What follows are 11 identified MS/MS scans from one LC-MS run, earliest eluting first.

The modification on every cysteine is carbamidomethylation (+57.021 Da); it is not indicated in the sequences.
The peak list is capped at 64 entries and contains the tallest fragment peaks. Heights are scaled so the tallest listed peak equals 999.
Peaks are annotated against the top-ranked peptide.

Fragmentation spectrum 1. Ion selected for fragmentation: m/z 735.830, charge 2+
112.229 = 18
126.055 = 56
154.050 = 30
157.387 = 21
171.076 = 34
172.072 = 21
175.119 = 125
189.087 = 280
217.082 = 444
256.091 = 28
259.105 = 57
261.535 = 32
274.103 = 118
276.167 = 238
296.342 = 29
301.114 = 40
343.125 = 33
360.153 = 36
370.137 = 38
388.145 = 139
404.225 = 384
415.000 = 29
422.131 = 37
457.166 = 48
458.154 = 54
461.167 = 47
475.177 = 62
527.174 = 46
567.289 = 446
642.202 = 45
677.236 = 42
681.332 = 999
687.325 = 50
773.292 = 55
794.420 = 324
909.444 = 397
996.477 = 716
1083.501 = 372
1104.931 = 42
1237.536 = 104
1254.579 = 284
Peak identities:
175.119  y1 +R
276.167  y2 +T
404.225  y3 +Q
567.289  y4 +Y
681.332  y5 +N
794.420  y6 +I
909.444  y7 +D
996.477  y8 +S
1083.501  y9 +S
1254.579  y11 +GN
217.082  b2 +SE
274.103  b3 +G
388.145  b4 +N
475.177  b5 +S
677.236  b7 +SD
1237.536  y11-NH3
256.091  b3-H2O
370.137  b4-H2O
457.166  b5-H2O
458.154  b5-NH3
773.292  b8-NH3
189.087  a2
360.153  a4
172.072  int. GN
259.105  int. GNS
301.114  int. EGN
Candidates:
- SEGNSSDINYQTR, 0.99
Monoisotopic mass: 1469.6383 Da; Intensity explained: 91%; Taxon: Homo sapiens

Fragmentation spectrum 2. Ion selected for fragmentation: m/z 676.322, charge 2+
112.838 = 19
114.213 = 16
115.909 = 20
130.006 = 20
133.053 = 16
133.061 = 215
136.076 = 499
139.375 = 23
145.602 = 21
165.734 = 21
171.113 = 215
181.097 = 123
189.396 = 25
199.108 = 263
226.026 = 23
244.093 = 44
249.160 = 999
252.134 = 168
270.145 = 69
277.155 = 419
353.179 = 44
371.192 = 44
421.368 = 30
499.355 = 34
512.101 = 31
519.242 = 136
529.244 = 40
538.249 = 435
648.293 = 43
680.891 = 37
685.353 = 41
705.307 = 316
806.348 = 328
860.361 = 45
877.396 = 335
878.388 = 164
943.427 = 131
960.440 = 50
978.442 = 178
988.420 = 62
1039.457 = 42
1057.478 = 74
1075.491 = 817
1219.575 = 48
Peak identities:
133.061  y1 +N
519.242  y4 +KEE
705.307  y6 +GE
806.348  y7 +T
877.396  y8 +A
978.442  y9 +T
1075.491  y10 +P
538.249  y10^2
277.155  b2 +IY
1219.575  b11
244.093  y2-H2O
860.361  y8-NH3
1057.478  y10-H2O
529.244  y10-H2O^2
249.160  a2
171.113  int. PT-CO
181.097  int. PT-H2O
199.108  int. PT
252.134  int. PTA-H2O
270.145  int. PTA
371.192  int. PTAT
136.076  Y immonium
Candidates:
- IYPTATGEKEEN, 0.99
Monoisotopic mass: 1350.6303 Da; Intensity explained: 86%; Taxon: Homo sapiens

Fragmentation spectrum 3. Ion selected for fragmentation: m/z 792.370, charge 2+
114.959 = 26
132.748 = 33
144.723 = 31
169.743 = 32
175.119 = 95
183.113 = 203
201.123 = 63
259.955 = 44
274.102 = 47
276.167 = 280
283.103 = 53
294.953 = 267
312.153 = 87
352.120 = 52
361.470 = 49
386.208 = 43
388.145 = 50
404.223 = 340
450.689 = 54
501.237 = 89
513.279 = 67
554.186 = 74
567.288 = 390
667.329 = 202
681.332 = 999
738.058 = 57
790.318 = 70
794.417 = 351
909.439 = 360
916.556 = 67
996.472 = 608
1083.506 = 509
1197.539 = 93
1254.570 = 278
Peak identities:
175.119  y1 +R
276.167  y2 +T
404.223  y3 +Q
567.288  y4 +Y
681.332  y5 +N
794.417  y6 +I
909.439  y7 +D
996.472  y8 +S
1083.506  y9 +S
1197.539  y10 +N
1254.570  y11 +G
201.123  b2 +LS
501.237  b5 +EGN
790.318  b8 +SSD
386.208  y3-H2O
183.113  b2-H2O
312.153  b3-H2O
274.102  int. SEG
388.145  int. SEGN
Candidates:
- LSEGNSSDINYQTR, 0.99
Monoisotopic mass: 1582.7223 Da; Intensity explained: 82%; Taxon: Homo sapiens

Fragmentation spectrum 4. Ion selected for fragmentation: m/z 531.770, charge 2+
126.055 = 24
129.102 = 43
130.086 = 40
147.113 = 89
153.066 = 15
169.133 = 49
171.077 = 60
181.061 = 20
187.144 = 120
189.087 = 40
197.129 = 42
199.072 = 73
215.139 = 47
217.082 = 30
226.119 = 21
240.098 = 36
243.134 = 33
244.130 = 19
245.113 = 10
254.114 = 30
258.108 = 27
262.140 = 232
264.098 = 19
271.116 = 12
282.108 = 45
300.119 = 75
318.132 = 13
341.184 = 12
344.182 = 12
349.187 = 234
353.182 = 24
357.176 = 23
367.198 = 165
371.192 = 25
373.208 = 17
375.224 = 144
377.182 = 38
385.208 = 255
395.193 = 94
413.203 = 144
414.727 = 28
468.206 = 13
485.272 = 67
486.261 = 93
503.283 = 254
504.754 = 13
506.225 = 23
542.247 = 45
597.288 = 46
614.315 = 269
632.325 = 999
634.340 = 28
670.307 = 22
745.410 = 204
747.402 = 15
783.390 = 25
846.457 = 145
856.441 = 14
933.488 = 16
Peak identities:
147.113  y1 +K
262.140  y2 +D
375.224  y3 +I
503.283  y4 +Q
632.325  y5 +E
745.410  y6 +I
373.208  y6^2
846.457  y7 +T
933.488  y8 +S
217.082  b2 +ES
318.132  b3 +T
129.102  y1-H2O
130.086  y1-NH3
244.130  y2-H2O
245.113  y2-NH3
485.272  y4-H2O
486.261  y4-NH3
614.315  y5-H2O
414.727  y7-H2O^2
199.072  b2-H2O
300.119  b3-H2O
413.203  b4-H2O
542.247  b5-H2O
670.307  b6-H2O
783.390  b7-H2O
189.087  a2
187.144  int. TI-CO
197.129  int. TI-H2O
215.139  int. TI
240.098  int. EQ-H2O
243.134  int. IE
258.108  int. EQ
344.182  int. TIE
353.182  int. IEQ-H2O
357.176  int. QID
371.192  int. IEQ
Candidates:
- ESTIEQIDK, 0.99
Monoisotopic mass: 1061.5241 Da; Intensity explained: 74%; Taxon: Homo sapiens

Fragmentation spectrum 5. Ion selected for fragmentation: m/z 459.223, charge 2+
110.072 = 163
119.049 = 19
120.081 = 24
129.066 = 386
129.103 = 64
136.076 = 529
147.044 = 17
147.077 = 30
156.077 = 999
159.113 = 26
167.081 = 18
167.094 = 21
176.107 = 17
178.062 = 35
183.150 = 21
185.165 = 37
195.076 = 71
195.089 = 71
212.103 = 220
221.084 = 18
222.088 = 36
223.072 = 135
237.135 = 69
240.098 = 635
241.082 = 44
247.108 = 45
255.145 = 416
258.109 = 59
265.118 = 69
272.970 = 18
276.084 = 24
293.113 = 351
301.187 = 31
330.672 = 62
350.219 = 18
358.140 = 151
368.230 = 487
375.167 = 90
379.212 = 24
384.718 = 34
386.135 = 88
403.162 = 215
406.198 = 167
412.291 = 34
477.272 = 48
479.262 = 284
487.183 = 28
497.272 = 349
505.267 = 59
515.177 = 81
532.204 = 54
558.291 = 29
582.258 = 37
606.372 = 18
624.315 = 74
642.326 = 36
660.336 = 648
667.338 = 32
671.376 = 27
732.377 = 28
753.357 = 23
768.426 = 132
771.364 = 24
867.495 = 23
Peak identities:
156.077  y1 +H
255.145  y2 +V
368.230  y3 +L
497.272  y4 +E
660.336  y5 +Y
330.672  y5^2
258.109  b2 +EQ
237.135  y2-H2O
350.219  y3-H2O
479.262  y4-H2O
642.326  y5-H2O
771.364  y6-NH3
240.098  b2-H2O
241.082  b2-NH3
403.162  b3-H2O
532.204  b4-H2O
265.118  int. YE-CO
293.113  int. YE
406.198  int. YEL
505.267  int. YELV
110.072  H immonium
136.076  Y immonium
Candidates:
- EQYELVH, 0.99
Monoisotopic mass: 916.4290 Da; Intensity explained: 71%; Taxon: Homo sapiens

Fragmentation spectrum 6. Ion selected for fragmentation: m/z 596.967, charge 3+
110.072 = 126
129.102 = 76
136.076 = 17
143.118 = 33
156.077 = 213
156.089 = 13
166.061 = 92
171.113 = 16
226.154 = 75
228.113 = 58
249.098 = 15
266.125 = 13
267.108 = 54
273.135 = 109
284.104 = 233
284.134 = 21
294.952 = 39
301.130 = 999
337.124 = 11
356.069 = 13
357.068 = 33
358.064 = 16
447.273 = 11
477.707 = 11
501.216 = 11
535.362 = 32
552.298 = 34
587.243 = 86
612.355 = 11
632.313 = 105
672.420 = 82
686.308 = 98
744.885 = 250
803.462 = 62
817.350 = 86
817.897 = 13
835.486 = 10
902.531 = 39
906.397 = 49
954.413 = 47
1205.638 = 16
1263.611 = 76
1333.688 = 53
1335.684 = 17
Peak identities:
156.077  y1 +H
284.134  y2 +Q
587.243  y5 +SSE
686.308  y6 +V
817.350  y7 +M
954.413  y8 +H
477.707  y8^2
1263.611  y11 +PVL
632.313  y11^2
744.885  y13^2 +PK
301.130  b2 +YH
835.486  b7
552.298  b9^2 +HM
266.125  y2-H2O
267.108  y2-NH3
273.135  a2
226.154  int. PK
447.273  int. PVLH
535.362  int. PKPVL
672.420  int. PKPVLH
110.072  H immonium
136.076  Y immonium
Candidates:
- YHPKPVLHMVSSEQH, 0.99
Monoisotopic mass: 1787.8777 Da; Intensity explained: 74%; Taxon: Homo sapiens

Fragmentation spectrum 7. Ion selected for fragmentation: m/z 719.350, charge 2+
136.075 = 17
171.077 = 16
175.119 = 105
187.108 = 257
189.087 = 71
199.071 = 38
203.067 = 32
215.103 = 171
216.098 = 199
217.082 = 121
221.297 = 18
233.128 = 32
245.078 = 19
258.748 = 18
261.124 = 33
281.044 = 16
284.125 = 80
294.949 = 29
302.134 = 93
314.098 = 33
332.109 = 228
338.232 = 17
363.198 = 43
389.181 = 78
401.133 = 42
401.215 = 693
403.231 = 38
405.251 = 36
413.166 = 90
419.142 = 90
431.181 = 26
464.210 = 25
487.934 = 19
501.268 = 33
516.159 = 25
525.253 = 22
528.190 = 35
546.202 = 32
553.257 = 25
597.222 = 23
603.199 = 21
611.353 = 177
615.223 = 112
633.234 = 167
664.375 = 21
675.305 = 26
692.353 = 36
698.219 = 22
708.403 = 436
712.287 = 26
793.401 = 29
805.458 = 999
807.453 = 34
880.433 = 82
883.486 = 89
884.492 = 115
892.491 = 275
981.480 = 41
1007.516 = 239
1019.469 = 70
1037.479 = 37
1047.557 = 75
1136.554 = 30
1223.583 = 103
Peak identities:
175.119  y1 +R
401.215  y3 +PE
611.353  y5 +PL
708.403  y6 +P
805.458  y7 +P
403.231  y7^2
892.491  y8 +S
1007.516  y9 +D
1136.554  y10 +E
1223.583  y11 +S
215.103  b2 +DV
302.134  b3 +S
431.181  b4 +E
546.202  b5 +D
633.234  b6 +S
1037.479  b10
284.125  b3-H2O
413.166  b4-H2O
528.190  b5-H2O
615.223  b6-H2O
712.287  b7-H2O
1019.469  b10-H2O
187.108  a2
189.087  int. SE-CO
199.071  int. SE-H2O
203.067  int. DS
217.082  int. SE
245.078  int. ED
314.098  int. SED-H2O
332.109  int. SED
405.251  int. PPPL
419.142  int. SEDS
Candidates:
- DVSEDSPPPLPER, 0.99
Monoisotopic mass: 1436.6783 Da; Intensity explained: 79%; Taxon: Homo sapiens

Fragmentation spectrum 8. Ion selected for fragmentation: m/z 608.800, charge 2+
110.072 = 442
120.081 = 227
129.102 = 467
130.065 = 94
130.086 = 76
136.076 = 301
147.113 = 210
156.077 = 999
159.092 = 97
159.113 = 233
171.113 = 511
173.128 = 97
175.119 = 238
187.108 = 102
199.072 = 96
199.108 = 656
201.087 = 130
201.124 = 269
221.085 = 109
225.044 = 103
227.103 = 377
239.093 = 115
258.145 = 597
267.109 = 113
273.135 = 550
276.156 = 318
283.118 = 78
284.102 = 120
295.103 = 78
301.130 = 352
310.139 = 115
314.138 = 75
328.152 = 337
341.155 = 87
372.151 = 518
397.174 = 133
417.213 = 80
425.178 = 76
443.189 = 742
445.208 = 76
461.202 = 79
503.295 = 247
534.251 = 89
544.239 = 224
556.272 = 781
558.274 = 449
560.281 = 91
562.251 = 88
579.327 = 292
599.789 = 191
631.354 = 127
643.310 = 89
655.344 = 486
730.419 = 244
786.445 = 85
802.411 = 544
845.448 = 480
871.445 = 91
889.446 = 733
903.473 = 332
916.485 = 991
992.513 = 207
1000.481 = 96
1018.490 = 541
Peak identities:
156.077  y1 +H
372.151  y3 +SE
443.189  y4 +A
556.272  y5 +L
655.344  y6 +V
802.411  y7 +F
889.446  y8 +S
1018.490  y9 +E
558.274  y10^2 +P
199.108  b2 +TP
328.152  b3 +E
562.251  b5 +SF
845.448  b8 +VLA
267.109  y2-H2O
425.178  y4-H2O
1000.481  y9-H2O
310.139  b3-H2O
397.174  b4-H2O
544.239  b5-H2O
643.310  b6-H2O
171.113  a2
599.789  parent-H2O^2
227.103  int. PE
314.138  int. PES
461.202  int. PESF
110.072  H immonium
120.081  F immonium
Candidates:
- TPESFVLASEH, 0.90
Monoisotopic mass: 1215.5772 Da; Intensity explained: 56%; Taxon: Homo sapiens

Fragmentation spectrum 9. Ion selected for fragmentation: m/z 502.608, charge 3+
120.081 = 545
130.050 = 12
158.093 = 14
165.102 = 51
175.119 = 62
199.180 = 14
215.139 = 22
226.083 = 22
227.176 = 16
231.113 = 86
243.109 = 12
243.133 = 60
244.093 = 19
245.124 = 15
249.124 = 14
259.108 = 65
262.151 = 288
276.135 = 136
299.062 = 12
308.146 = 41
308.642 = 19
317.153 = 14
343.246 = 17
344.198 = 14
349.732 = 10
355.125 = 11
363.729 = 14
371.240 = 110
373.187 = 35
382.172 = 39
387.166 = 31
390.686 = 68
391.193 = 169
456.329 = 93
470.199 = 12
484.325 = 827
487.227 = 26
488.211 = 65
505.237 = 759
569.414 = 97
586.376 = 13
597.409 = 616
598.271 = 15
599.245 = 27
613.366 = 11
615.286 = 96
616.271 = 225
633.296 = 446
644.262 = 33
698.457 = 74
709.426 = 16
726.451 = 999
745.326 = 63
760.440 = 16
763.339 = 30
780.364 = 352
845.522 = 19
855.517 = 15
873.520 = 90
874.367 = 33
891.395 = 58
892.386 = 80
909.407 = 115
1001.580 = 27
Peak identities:
175.119  y1 +R
262.151  y2 +S
391.193  y3 +E
505.237  y4 +N
633.296  y5 +Q
317.153  y5^2
780.364  y6 +F
390.686  y6^2
909.407  y7 +E
371.240  b3 +RTL
484.325  b4 +L
597.409  b5 +L
726.451  b6 +E
363.729  b6^2
873.520  b7 +F
1001.580  b8 +Q
158.093  y1-NH3
245.124  y2-NH3
373.187  y3-H2O
487.227  y4-H2O
488.211  y4-NH3
615.286  y5-H2O
616.271  y5-NH3
308.146  y5-H2O^2
763.339  y6-NH3
382.172  y6-NH3^2
891.395  y7-H2O
892.386  y7-NH3
709.426  b6-NH3
855.517  b7-H2O
343.246  a3
456.329  a4
569.414  a5
698.457  a6
845.522  a7
199.180  int. LL-CO
215.139  int. TL
226.083  int. NE-H2O
227.176  int. LL
243.109  int. QN
243.133  int. LE
244.093  int. NE
276.135  int. FQ
120.081  F immonium
Candidates:
- RTLLLEFQNESR, 0.99
Monoisotopic mass: 1504.7998 Da; Intensity explained: 93%; Taxon: Homo sapiens

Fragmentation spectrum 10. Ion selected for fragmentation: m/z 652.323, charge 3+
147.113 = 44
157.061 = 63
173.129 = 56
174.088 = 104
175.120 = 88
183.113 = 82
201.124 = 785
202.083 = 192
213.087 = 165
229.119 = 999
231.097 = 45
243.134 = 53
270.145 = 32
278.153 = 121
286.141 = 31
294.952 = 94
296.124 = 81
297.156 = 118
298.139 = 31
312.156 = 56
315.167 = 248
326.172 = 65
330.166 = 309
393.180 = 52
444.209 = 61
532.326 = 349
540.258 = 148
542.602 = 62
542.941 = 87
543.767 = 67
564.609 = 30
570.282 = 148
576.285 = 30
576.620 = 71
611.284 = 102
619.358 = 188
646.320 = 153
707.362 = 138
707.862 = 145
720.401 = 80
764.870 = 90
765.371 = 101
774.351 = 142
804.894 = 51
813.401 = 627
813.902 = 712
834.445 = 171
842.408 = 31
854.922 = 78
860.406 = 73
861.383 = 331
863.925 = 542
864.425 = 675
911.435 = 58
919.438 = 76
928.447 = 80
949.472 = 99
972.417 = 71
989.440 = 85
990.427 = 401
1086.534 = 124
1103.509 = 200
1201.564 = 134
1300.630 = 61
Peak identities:
175.120  y1 +R
532.326  y4 +PLF
619.358  y5 +S
720.401  y6 +T
834.445  y7 +N
949.472  y8 +D
1086.534  y9 +H
543.767  y9^2
1201.564  y10 +D
1300.630  y11 +V
707.362  y12^2 +L
764.870  y13^2 +D
813.401  y14^2 +P
542.602  y14^3
863.925  y15^2 +T
576.285  y15^3
928.447  y16^2 +E
229.119  b2 +VE
330.166  b3 +T
804.894  y14-NH3^2
854.922  y15-H2O^2
919.438  y16-H2O^2
312.156  b3-H2O
1103.509  b10-H2O
201.124  a2
646.320  parent-H2O^3
213.087  int. PD
231.097  int. ET
286.141  int. TSP
326.172  int. PDL
542.941  y14^3 isotope
707.862  y12^2 isotope
765.371  y13^2 isotope
813.902  y14^2 isotope
864.425  y15^2 isotope
Candidates:
- VETPDLVDHDNTSPLFR, 0.99
Monoisotopic mass: 1953.9432 Da; Intensity explained: 71%; Taxon: Homo sapiens

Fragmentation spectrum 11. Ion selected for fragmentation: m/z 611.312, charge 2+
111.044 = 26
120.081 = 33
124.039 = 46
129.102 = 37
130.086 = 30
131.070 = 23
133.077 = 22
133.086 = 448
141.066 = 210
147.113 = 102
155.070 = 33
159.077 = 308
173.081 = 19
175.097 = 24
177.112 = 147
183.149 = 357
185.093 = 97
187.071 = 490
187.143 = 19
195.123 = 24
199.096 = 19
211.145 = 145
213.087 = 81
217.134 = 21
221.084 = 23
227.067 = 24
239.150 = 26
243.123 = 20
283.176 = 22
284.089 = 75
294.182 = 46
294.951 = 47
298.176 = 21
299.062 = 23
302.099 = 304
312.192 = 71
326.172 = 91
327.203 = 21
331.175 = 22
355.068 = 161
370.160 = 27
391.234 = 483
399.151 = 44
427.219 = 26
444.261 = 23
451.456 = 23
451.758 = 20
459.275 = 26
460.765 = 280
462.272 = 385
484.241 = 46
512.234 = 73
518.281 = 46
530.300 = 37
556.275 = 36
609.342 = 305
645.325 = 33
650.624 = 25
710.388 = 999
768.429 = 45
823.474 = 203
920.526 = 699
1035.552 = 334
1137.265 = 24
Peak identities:
147.113  y1 +K
294.182  y2 +F
391.234  y3 +P
462.272  y4 +A
609.342  y5 +F
710.388  y6 +T
823.474  y7 +I
920.526  y8 +P
460.765  y8^2
1035.552  y9 +D
518.281  y9^2
187.071  b2 +GE
302.099  b3 +D
399.151  b4 +P
512.234  b5 +I
129.102  y1-H2O
130.086  y1-NH3
444.261  y4-H2O
451.758  y8-H2O^2
284.089  b3-H2O
159.077  a2
484.241  a5
183.149  int. PI-CO
185.093  int. DP-CO
211.145  int. PI
213.087  int. DP
312.192  int. PIT
326.172  int. DPI
427.219  int. DPIT
530.300  int. PITFA
120.081  F immonium
Candidates:
- GEDPITFAPFK, 0.99
Monoisotopic mass: 1220.6077 Da; Intensity explained: 78%; Taxon: Homo sapiens

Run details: Sample species: Homo sapiens. Fragmentation = HCD.